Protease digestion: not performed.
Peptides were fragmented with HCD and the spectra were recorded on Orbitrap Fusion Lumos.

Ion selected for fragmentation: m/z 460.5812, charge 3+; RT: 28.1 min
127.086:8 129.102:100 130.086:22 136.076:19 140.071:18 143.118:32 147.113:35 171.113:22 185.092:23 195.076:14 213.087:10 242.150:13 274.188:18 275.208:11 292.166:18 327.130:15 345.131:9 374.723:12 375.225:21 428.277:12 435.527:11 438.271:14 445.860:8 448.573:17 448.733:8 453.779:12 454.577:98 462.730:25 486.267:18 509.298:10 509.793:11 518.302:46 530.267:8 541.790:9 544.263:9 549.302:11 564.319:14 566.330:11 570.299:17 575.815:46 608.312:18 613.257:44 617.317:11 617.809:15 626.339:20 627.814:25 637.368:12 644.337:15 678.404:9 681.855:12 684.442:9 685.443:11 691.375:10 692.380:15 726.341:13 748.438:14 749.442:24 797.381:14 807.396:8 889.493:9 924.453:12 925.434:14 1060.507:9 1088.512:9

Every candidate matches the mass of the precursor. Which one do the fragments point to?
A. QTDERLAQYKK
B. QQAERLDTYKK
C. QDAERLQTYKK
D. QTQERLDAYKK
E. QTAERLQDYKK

Result: A, QTDERLAQYKK. Matched b and y ions by option: 10 for A, 5 for B, 5 for C, 6 for D and 6 for E.

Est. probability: 0.99
Marked peaks:
147.113  y1
275.208  y2
438.271  y3
566.330  y4
637.368  y5
453.779  y7^2
518.302  y8^2
575.815  y9^2
626.339  y10^2
617.317  b10^2
129.102  y1-18
130.086  y1-17
549.302  y4-17
509.298  y8-18^2
509.793  y8-17^2
213.087  b2-17
327.130  b3-18
613.257  b5-17
726.341  b6-17
797.381  b7-17
924.453  b8-18
925.434  b8-17
462.730  b8-18^2
1088.512  b9-17
544.263  b9-18^2
608.312  b10-18^2
454.577  prec-18^3
292.166  internal-YK
136.076  immonium Y